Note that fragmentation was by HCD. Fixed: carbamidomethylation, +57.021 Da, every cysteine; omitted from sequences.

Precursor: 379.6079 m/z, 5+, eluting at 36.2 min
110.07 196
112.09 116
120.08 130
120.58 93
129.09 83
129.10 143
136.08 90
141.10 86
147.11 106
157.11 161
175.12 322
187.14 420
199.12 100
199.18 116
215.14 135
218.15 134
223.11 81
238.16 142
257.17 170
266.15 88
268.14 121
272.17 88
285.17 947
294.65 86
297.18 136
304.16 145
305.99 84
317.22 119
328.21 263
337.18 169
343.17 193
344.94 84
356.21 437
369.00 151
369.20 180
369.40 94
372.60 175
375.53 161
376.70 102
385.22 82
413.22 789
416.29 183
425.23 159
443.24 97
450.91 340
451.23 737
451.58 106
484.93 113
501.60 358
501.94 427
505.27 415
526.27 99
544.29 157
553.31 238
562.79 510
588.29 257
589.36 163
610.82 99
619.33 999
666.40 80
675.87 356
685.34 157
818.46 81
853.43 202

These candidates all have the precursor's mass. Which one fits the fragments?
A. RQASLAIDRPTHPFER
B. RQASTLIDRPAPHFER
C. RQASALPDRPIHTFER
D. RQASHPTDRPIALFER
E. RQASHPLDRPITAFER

The answer is B. b and y ions matched in the spectrum: 8 for A, 20 for B, 7 for C, 6 for D and 6 for E.

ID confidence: 99%
Peak assignments:
m/z 175.12: y1
m/z 304.16: y2
m/z 451.23: y3
m/z 588.29: y4
m/z 294.65: y4++
m/z 685.34: y5
m/z 343.17: y5++
m/z 853.43: y7
m/z 505.27: y8++
m/z 337.18: y8+++
m/z 562.79: y9++
m/z 375.53: y9+++
m/z 619.33: y10++
m/z 413.22: y10+++
m/z 675.87: y11++
m/z 450.91: y11+++
m/z 285.17: b2
m/z 356.21: b3
m/z 443.24: b4
m/z 544.29: b5
m/z 157.11: y1-H2O
m/z 610.82: y10-NH3++
m/z 268.14: b2-NH3
m/z 425.23: b4-H2O
m/z 526.27: b5-H2O
m/z 257.17: a2
m/z 328.21: a3
m/z 187.14: internal TL-CO
m/z 215.14: internal TL
m/z 266.15: internal PAP
m/z 110.07: immonium H
m/z 112.09: immonium R-NH3
m/z 120.08: immonium F